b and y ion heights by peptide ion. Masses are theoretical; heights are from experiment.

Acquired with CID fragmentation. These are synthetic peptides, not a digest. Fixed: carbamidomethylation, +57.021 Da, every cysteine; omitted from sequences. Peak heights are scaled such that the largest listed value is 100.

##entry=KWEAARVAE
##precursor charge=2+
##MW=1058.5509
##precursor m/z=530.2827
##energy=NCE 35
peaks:
219.10 = 1 = y2
315.18 = 6 = b2
371.70 = 2 = b6 2+
373.20 = 1 = y7 2+
421.24 = 4 = b7 2+
444.22 = 5 = b3
456.76 = 21 = b8 2+
466.24 = 8 = y8 2+
474.27 = 4 = y4
515.26 = 3 = b4
545.30 = 12 = y5
586.30 = 1 = b5
616.34 = 50 = y6
742.40 = 2 = b6
745.38 = 63 = y7
841.47 = 2 = b7
912.51 = 3 = b8
931.46 = 100 = y8

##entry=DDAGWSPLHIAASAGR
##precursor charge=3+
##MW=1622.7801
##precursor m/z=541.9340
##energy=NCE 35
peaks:
231.06 = 21 = b2
232.14 = 5 = y2
302.10 = 18 = b3
303.18 = 6 = y3
359.12 = 25 = b4
390.21 = 12 = y4
391.72 = 32 = y8 2+
448.26 = 21 = y9 2+
461.25 = 27 = y5
490.22 = 2 = b9 2+
496.79 = 44 = y10 2+
532.28 = 47 = y6
582.28 = 11 = b11 2+
617.80 = 8 = b12 2+
632.23 = 15 = b6
633.34 = 67 = y12 2+
645.37 = 27 = y7
661.85 = 100 = y13 2+
697.37 = 98 = y14 2+
782.43 = 11 = y8
895.51 = 3 = y9

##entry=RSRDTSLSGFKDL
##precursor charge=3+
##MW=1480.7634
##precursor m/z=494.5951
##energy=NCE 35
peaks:
200.62 = 11 = b3 2+
247.13 = 17 = y2
258.14 = 25 = b4 2+
375.22 = 8 = y3
480.75 = 19 = b9 2+
515.27 = 6 = b4
541.77 = 6 = y10 2+
554.28 = 78 = b10 2+
579.31 = 3 = y5
618.33 = 100 = b11 2+
666.35 = 8 = y6
675.84 = 28 = b12 2+
703.35 = 3 = b6
967.51 = 6 = y9

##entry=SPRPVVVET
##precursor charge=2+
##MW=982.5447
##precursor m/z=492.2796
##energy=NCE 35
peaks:
249.11 = 10 = y2
341.19 = 2 = b3
348.18 = 9 = y3
368.23 = 11 = b7 2+
432.75 = 100 = b8 2+
447.24 = 3 = y4
448.76 = 1 = y8 2+
537.31 = 4 = b5
636.38 = 30 = b6
643.37 = 2 = y6
735.45 = 46 = b7
864.49 = 20 = b8

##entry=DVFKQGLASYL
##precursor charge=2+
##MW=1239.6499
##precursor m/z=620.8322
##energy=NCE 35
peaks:
215.10 = 15 = b2
295.17 = 48 = y2
362.17 = 19 = b3
382.20 = 35 = y3
430.24 = 4 = b8 2+
453.23 = 46 = y4
473.75 = 10 = b9 2+
490.27 = 23 = b4
513.78 = 100 = y9 2+
555.28 = 58 = b10 2+
563.32 = 2 = y10 2+
566.32 = 10 = y5
675.35 = 12 = b6
751.40 = 31 = y7
788.43 = 65 = b7
859.47 = 90 = b8
879.49 = 42 = y8
946.50 = 77 = b9
1026.56 = 56 = y9
1109.56 = 13 = b10

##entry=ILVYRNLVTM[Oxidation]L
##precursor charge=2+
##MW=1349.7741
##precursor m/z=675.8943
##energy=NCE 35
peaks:
227.18 = 5 = b2
279.14 = 14 = y2
326.24 = 3 = b3
380.18 = 55 = y3
479.25 = 18 = y4
486.31 = 1 = b8 2+
489.31 = 3 = b4
536.83 = 2 = b9 2+
562.81 = 17 = y9 2+
592.34 = 4 = y5
610.35 = 53 = b10 2+
619.35 = 7 = y10 2+
645.41 = 24 = b5
706.38 = 7 = y6
759.45 = 3 = b6
862.48 = 6 = y7
872.54 = 24 = b7
971.60 = 100 = b8
1025.54 = 13 = y8
1072.65 = 26 = b9
1124.61 = 16 = y9

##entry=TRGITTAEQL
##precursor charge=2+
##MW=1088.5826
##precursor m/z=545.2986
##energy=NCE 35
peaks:
258.16 = 9 = b2
260.16 = 16 = y2
315.18 = 5 = b3
351.20 = 3 = b7 2+
389.20 = 8 = y3
415.72 = 35 = b8 2+
428.26 = 33 = b4
460.24 = 7 = y4
479.75 = 100 = b9 2+
494.77 = 1 = y9 2+
529.31 = 19 = b5
561.29 = 8 = y5
630.36 = 21 = b6
662.34 = 20 = y6
701.39 = 46 = b7
830.44 = 58 = b8
832.44 = 7 = y8
958.50 = 11 = b9

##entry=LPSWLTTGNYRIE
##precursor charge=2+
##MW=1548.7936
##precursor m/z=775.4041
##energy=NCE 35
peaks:
261.14 = 2 = y2
298.18 = 3 = b3
417.25 = 8 = y3
484.26 = 18 = b4
580.31 = 12 = y4
597.34 = 12 = b5
626.82 = 2 = y10 2+
645.34 = 29 = b11 2+
670.34 = 3 = y11 2+
694.35 = 9 = y5
698.39 = 4 = b6
701.88 = 33 = b12 2+
718.86 = 38 = y12 2+
751.37 = 39 = y6
799.43 = 2 = b7
852.42 = 43 = y7
856.46 = 1 = b8
953.47 = 100 = y8
970.50 = 3 = b9
1066.55 = 48 = y9
1133.56 = 2 = b10
1252.63 = 12 = y10
1289.66 = 5 = b11
1339.66 = 17 = y11
1436.72 = 1 = y12

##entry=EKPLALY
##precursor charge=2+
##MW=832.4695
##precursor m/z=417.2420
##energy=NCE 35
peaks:
182.08 = 100 = y1
295.17 = 26 = y2
366.20 = 8 = y3
539.32 = 3 = b5
576.34 = 29 = y5
652.40 = 21 = b6

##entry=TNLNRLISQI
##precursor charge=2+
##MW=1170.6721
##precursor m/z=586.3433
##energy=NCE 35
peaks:
216.10 = 25 = b2
260.16 = 6 = y2
329.18 = 5 = b3
347.19 = 39 = y3
413.25 = 3 = b7 2+
443.22 = 3 = b4
456.77 = 5 = b8 2+
460.28 = 7 = y4
478.80 = 2 = y8 2+
520.80 = 68 = b9 2+
535.82 = 2 = y9 2+
573.36 = 5 = y5
599.33 = 5 = b5
712.41 = 16 = b6
729.46 = 3 = y6
825.49 = 100 = b7
843.50 = 5 = y7
912.53 = 16 = b8
956.59 = 8 = y8
1040.58 = 5 = b9

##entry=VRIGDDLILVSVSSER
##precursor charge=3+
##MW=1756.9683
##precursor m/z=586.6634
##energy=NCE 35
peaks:
175.12 = 2 = y1
185.13 = 1 = b3 2+
213.64 = 2 = b4 2+
304.16 = 11 = y2
328.67 = 1 = b6 2+
332.67 = 1 = y6 2+
382.20 = 9 = y7 2+
385.21 = 2 = b7 2+
391.19 = 62 = y3
438.74 = 17 = y8 2+
441.76 = 23 = b8 2+
478.23 = 89 = y4
495.28 = 4 = y9 2+
498.30 = 36 = b9 2+
541.31 = 7 = b5
547.83 = 96 = b10 2+
577.29 = 42 = y5
591.35 = 5 = b11 2+
640.88 = 51 = b12 2+
656.34 = 12 = b6
664.33 = 76 = y6
666.85 = 6 = y12 2+
684.40 = 100 = b13 2+
727.91 = 16 = b14 2+
751.91 = 1 = y14 2+
763.39 = 33 = y7
769.42 = 11 = b7
792.44 = 10 = b15 2+
829.96 = 2 = y15 2+
876.48 = 12 = y8
882.50 = 26 = b8
995.59 = 15 = b9
1094.66 = 2 = b10

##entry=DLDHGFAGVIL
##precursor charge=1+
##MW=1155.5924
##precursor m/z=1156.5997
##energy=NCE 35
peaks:
481.20 = 3 = b4
538.23 = 5 = b5
676.40 = 1 = y7
685.29 = 14 = b6
756.33 = 23 = b7
813.46 = 29 = y8
912.42 = 100 = b9
928.49 = 3 = y9
1025.51 = 100 = b10
1041.57 = 5 = y10

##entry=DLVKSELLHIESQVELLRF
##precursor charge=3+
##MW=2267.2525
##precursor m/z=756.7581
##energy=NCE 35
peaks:
229.12 = 8 = b2
322.19 = 13 = y2
328.19 = 8 = b3
435.27 = 9 = y3
456.28 = 2 = b4
496.28 = 4 = y8 2+
518.30 = 81 = b9 2+
543.31 = 6 = b5
548.36 = 26 = y4
560.80 = 6 = y9 2+
574.84 = 25 = b10 2+
617.35 = 6 = y10 2+
639.36 = 40 = b11 2+
672.36 = 8 = b6
677.40 = 51 = y5
682.87 = 19 = b12 2+
685.88 = 42 = y11 2+
742.42 = 11 = y12 2+
746.90 = 13 = b13 2+
776.47 = 38 = y6
785.44 = 8 = b7
796.44 = 23 = b14 2+
798.96 = 11 = y13 2+
860.96 = 23 = b15 2+
863.48 = 8 = y14 2+
898.52 = 45 = b8
904.53 = 21 = y7
907.00 = 96 = y15 2+
917.50 = 17 = b16 2+
971.04 = 100 = y16 2+
974.04 = 25 = b17 2+
991.56 = 59 = y8
1020.58 = 30 = y17 2+
1035.58 = 15 = b9
1052.09 = 8 = b18 2+
1120.60 = 77 = y9
1148.67 = 4 = b10
1233.68 = 40 = y10
1370.74 = 6 = y11

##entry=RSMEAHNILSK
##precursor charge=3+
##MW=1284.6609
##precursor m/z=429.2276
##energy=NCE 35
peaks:
147.11 = 8 = y1
234.14 = 17 = y2
244.14 = 2 = b2
252.62 = 1 = b4 2+
287.68 = 1 = y5 2+
347.23 = 16 = y3
356.66 = 55 = b6 2+
375.18 = 7 = b3
391.73 = 97 = y7 2+
413.68 = 79 = b7 2+
456.25 = 38 = y8 2+
460.31 = 19 = y4
470.23 = 100 = b8 2+
504.22 = 83 = b4
521.77 = 5 = y9 2+
526.77 = 29 = b9 2+
565.29 = 8 = y10 2+
570.28 = 18 = b10 2+
574.36 = 52 = y5
575.26 = 53 = b5
711.41 = 9 = y6
712.32 = 10 = b6
782.45 = 1 = y7
826.36 = 2 = b7